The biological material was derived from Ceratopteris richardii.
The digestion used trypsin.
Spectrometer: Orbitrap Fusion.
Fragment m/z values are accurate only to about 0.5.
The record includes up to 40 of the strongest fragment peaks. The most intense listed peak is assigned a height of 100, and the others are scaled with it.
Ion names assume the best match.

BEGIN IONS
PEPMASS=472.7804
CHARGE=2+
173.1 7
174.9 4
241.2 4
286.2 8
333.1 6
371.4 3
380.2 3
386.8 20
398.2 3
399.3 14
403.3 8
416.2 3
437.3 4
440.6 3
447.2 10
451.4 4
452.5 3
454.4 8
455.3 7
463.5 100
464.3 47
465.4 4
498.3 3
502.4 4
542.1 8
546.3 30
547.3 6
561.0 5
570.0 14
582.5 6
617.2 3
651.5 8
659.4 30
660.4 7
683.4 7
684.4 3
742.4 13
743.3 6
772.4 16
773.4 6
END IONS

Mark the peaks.
173.1 [b2] | 286.2 [b3] | 333.1 [y3] | 386.8 [y7^2+] | 399.3 [b4] | 447.2 [y4] | 463.5 [p-H2O^2+] | 498.3 [b5] | 546.3 [y5] | 547.3 [y5 iso1] | 659.4 [y6] | 660.4 [y6 iso1] | 683.4 [b7] | 684.4 [b7 iso1] | 772.4 [y7] | 773.4 [y7 iso1]

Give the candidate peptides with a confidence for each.
1. TAIIVNASR	99%